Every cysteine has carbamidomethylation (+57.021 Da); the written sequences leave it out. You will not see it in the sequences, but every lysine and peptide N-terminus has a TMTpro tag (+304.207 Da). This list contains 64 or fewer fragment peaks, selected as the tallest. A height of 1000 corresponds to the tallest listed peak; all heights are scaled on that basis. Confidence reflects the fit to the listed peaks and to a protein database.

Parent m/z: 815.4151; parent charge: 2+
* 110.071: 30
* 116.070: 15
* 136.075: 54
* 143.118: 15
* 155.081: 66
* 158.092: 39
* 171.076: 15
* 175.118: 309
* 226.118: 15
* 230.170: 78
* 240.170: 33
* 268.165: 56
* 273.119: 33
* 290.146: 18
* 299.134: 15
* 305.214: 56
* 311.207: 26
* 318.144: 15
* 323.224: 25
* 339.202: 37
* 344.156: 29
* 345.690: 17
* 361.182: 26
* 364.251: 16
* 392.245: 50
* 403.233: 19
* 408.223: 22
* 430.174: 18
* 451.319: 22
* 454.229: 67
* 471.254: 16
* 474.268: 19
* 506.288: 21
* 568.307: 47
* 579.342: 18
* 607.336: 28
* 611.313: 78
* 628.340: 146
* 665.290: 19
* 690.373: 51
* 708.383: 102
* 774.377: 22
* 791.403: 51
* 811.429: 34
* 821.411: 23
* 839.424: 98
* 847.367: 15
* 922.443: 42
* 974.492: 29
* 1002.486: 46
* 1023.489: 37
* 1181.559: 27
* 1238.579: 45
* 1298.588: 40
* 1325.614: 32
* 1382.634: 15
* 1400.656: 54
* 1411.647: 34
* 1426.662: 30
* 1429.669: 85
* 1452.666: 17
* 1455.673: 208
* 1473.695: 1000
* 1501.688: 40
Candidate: SGGTTMYPGIADR (toss-up); else SGGTTMYPGLADR (toss-up)
Mass alone cannot separate the I and L versions.
Measured neutral mass: 1628.816 Da
Peak identities for the leading candidate: y1+ (175.118) | y2+ (290.146) | y3+ (361.182) | y4+ (474.268) | y6+ (628.340) | y7+ (791.403) | y8+ (922.443) | y9+ (1023.489) | y11+ (1181.559) | y12+ (1238.579) | b1+ (392.245) | b3+ (506.288) | b4+ (607.336) | b5+ (708.383) | b6+ (839.424) | b7+ (1002.486) | y1-NH3+ (158.092) | y2-NH3+ (273.119) | y3-NH3+ (344.156) | y6-NH3+ (611.313) | y7-NH3+ (774.377) | b5-H2O+ (690.373) | b6-H2O+ (821.411) | a1+ (364.251) | a4+ (579.342) | a6+ (811.429) | a7+ (974.492) | internal-PGI (268.165) | internal-YPG (318.144) | internal-PGIA (339.202) | internal-PGIAD (454.229) | Y immonium (136.075) | whole tag (305.214)

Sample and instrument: Species: Mus musculus. The sample: material: chondrocytes; extract: total protein (unenriched); fraction: 11. Digest: trypsin. Recorded on Orbitrap Fusion Lumos.